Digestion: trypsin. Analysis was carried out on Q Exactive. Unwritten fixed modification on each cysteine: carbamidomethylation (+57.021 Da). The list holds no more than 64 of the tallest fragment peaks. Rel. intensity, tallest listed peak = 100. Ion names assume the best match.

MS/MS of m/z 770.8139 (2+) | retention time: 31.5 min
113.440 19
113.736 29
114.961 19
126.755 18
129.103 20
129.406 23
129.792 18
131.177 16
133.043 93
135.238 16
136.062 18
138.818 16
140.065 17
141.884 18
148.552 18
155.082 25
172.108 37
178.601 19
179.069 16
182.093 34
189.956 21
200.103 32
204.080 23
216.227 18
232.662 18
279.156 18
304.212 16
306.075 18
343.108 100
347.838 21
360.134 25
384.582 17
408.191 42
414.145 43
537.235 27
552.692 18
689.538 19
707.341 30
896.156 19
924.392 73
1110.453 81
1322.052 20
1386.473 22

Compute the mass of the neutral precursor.
Applying (m/z − 1.00728) × 2 yields 1539.613 Da.

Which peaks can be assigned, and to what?
y1-H2O = 129.103, imm(C(cam)) = 133.043, a2 = 172.108, b2-H2O = 182.093, b2 = 200.103, b3-NH3 = 343.108, b3 = 360.134, y3 = 408.191, b4-NH3 = 414.145, y4 = 537.235, y6 = 707.341, y8 = 924.392, y10 = 1110.453

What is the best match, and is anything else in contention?
QACAGEGCGLECTK
Estimated confidence: 99%
Lower-ranked matches: none close

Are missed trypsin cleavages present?
Missed cleavages: none.